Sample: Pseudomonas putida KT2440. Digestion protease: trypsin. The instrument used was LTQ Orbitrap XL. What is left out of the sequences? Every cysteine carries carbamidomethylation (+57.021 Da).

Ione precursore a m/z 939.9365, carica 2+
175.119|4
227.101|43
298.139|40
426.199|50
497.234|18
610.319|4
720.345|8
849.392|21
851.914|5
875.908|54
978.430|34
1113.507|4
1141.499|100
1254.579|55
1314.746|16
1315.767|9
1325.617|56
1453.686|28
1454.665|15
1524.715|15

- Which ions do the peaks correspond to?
  175.12 y1, 720.35 y6, 849.39 y7, 978.43 y8, 1141.50 y9, 1254.58 y10, 1325.62 y11, 1453.69 y12, 1524.72 y13, 875.91 y15++, 426.20 b5, 227.10 int. PE, 298.14 int. APE, 497.23 int. PEAQA, 610.32 int. PEAQAL

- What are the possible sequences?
  GAPEAQALYEETEESVR (99%)

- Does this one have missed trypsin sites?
  No.

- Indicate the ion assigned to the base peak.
  Peak m/z 1141.499 -> y9: the last 9 residues (YEETEESVR), charge 1+.

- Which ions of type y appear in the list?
  y1, y6, y7, y8, y9, y10, y11, y12, y13 and y15.

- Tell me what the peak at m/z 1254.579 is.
  What appears at m/z 1254.579 is y10, namely the last 10 residues (LYEETEESVR), charge 1+.